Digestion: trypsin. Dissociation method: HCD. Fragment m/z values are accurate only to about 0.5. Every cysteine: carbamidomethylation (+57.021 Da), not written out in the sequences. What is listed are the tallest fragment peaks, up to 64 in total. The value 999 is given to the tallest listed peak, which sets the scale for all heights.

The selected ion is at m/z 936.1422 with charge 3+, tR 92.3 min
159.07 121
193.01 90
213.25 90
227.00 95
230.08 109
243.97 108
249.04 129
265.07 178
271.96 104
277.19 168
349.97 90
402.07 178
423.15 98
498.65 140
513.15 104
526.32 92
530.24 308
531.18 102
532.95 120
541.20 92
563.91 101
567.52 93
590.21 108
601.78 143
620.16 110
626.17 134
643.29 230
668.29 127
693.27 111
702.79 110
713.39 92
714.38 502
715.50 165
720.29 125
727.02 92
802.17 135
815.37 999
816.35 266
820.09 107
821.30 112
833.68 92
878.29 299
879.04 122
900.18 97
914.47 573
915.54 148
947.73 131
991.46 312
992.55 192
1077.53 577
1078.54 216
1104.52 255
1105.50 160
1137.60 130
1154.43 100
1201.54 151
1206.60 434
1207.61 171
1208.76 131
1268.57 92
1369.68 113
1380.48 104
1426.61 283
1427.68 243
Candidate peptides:
  (carb)-IPSKMDFELYLGYEYVTALQNLR, toss-up, 50%
Precursor neutral mass: 2805.405 Da
Peak annotations: 402.07 = y3; 530.24 = y4; 531.18 = y4 iso1; 643.29 = y5; 714.38 = y6; 715.50 = y6 iso1; 815.37 = y7; 816.35 = y7 iso1; 914.47 = y8; 915.54 = y8 iso1; 991.46 = b8; 992.55 = b8 iso1; 1077.53 = y9; 1078.54 = y9 iso1; 1104.52 = b9; 1105.50 = b9 iso1; 1206.60 = y10; 1207.61 = y10 iso1; 1369.68 = y11; 1380.48 = b11; 1426.61 = y12; 1427.68 = y12 iso1